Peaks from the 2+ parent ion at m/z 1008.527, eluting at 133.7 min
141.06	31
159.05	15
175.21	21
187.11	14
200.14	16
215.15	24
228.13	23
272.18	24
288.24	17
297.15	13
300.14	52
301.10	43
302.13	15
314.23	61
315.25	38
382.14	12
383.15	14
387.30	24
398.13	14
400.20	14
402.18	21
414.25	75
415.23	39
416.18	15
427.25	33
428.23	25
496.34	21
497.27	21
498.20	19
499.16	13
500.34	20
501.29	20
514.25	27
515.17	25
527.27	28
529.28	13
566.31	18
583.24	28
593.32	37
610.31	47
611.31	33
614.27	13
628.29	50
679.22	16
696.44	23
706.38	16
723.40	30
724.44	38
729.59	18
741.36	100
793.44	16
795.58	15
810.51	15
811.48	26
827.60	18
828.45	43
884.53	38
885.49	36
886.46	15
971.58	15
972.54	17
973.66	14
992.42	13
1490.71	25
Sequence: IWNLSENSTSGPTQ[+0.9840]LVLR [75%]
Precursor neutral mass: 2015.039 Da
Fragment annotation: W immonium 159.05, y1 175.21, a2 272.18, y2 288.24, b2 300.14, y3 387.30, b3 414.25, y4 500.34, b4 527.27, b5 614.27, y7-NH3 810.51, y7 827.60, y8 884.53, y9 971.58

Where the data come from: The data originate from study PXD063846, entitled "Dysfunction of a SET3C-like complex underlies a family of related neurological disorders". The sample derives from Mus musculus. Protease for the digest: trypsin. The experiment used HCD for fragmentation. Fragments were measured at unit resolution, so match them within 0.5 m/z.